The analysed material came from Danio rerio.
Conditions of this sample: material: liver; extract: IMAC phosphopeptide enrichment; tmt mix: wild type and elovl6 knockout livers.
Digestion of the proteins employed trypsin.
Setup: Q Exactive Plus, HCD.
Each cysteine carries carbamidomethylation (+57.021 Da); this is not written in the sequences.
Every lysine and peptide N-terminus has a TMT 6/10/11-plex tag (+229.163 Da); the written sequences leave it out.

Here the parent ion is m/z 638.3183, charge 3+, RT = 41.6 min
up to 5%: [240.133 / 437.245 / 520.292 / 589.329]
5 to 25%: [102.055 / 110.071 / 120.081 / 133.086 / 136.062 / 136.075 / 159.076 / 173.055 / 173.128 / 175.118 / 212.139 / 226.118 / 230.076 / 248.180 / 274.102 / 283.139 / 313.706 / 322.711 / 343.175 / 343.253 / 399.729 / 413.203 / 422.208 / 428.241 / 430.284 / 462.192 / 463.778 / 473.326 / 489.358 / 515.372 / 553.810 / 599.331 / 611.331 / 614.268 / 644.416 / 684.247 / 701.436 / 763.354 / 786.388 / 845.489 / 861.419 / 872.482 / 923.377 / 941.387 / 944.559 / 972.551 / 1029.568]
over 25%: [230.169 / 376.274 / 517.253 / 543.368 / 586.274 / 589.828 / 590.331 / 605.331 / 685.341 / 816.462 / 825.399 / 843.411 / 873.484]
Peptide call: LSLTGDGVGTVS(+79.97)PNMR
Certainty: almost certain
Modifications: phosphorylation on S12
Precursor mass error: +0.1 ppm
Bond coverage: 12 of 15
Source protein: AKT1 substrate 1 (proline-rich) (akt1s1, E7EY34)
Protein positions: 134-149
Measured neutral mass: 1911.933 Da
Interpreted peaks:
- 175.118: y1
- 517.253: y4
- 684.247: y5
- 941.387: y8
- 343.253: b1
- 430.284: b2
- 543.368: b3
- 644.416: b4
- 701.436: b5
- 816.462: b6
- 873.484: b7
- 972.551: b8
- 1029.568: b9
- 586.274: y5-H3PO4
- 685.341: y6-H3PO4
- 343.175: y6-H3PO4 2+
- 786.388: y7-H3PO4
- 843.411: y8-H3PO4
- 923.377: y8-H2O
- 422.208: y8-H3PO4 2+
- 462.192: y8-H2O 2+
- 515.372: a3
- 845.489: a7
- 944.559: a8
- 159.076: int. TG
- 173.055: int. GD
- 230.076: int. GDG
- 274.102: int. TGD
- 230.169: intact tag